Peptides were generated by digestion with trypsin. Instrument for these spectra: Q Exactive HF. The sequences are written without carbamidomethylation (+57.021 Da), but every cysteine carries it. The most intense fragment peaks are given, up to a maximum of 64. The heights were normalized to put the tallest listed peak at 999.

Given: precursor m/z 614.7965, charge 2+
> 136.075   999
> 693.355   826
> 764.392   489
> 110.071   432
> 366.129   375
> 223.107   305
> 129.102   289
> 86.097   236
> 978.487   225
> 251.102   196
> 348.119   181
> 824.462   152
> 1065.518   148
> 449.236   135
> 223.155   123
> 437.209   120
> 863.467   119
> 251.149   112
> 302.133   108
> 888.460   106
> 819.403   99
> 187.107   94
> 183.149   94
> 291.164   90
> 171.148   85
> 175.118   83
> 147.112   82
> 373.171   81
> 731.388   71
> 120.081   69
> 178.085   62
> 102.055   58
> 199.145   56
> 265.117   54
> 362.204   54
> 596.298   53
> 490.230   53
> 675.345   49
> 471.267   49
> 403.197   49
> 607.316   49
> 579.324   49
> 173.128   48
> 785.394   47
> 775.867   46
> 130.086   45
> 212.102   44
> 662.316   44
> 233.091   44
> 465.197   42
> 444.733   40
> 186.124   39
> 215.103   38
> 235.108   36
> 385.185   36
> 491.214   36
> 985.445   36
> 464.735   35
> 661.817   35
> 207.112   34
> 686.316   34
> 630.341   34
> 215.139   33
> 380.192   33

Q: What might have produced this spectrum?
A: YSDVAPFSASGK
Reliability: 99%
Close rivals: none found

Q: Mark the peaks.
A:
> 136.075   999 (imm(Y))
> 693.355   826 (y7)
> 764.392   489 (y8)
> 110.071   432 (?)
> 366.129   375 (b3)
> 223.107   305 (a2)
> 129.102   289 (y1-H2O)
> 86.097   236 (?)
> 978.487   225 (y10)
> 251.102   196 (b2)
> 348.119   181 (b3-H2O)
> 824.462   152 (?)
> 1065.518   148 (y11)
> 449.236   135 (y5)
> 223.155   123 (?)
> 437.209   120 (?)
> 863.467   119 (y9)
> 251.149   112 (?)
> 302.133   108 (internal-SDV)
> 888.460   106 (?)
> 819.403   99 (?)
> 187.107   94 (y2-NH3)
> 183.149   94 (?)
> 291.164   90 (y3)
> 171.148   85 (?)
> 175.118   83 (?)
> 147.112   82 (y1)
> 373.171   81 (internal-SDVA)
> 731.388   71 (?)
> 120.081   69 (imm(F))
> 178.085   62 (?)
> 102.055   58 (?)
> 199.145   56 (?)
> 265.117   54 (?)
> 362.204   54 (y4)
> 596.298   53 (y6)
> 490.230   53 (internal-PFSAS)
> 675.345   49 (y7-H2O)
> 471.267   49 (?)
> 403.197   49 (internal-APFS)
> 607.316   49 (?)
> 579.324   49 (?)
> 173.128   48 (?)
> 785.394   47 (?)
> 775.867   46 (?)
> 130.086   45 (y1-NH3)
> 212.102   44 (?)
> 662.316   44 (?)
> 233.091   44 (b2-H2O)
> 465.197   42 (b4)
> 444.733   40 (?)
> 186.124   39 (y2-H2O)
> 215.103   38 (internal-DV)
> 235.108   36 (internal-FS)
> 385.185   36 (?)
> 491.214   36 (?)
> 985.445   36 (?)
> 464.735   35 (?)
> 661.817   35 (?)
> 207.112   34 (internal-FS-CO)
> 686.316   34 (?)
> 630.341   34 (?)
> 215.139   33 (?)
> 380.192   33 (?)
Likely interfering peptide: HLEINPDHPIM[Oxidation]ENLR/3 at m/z 615.31, with y1 175.118, b2 251.149, b3 380.192, b5 607.316, b7 819.403, y7 888.460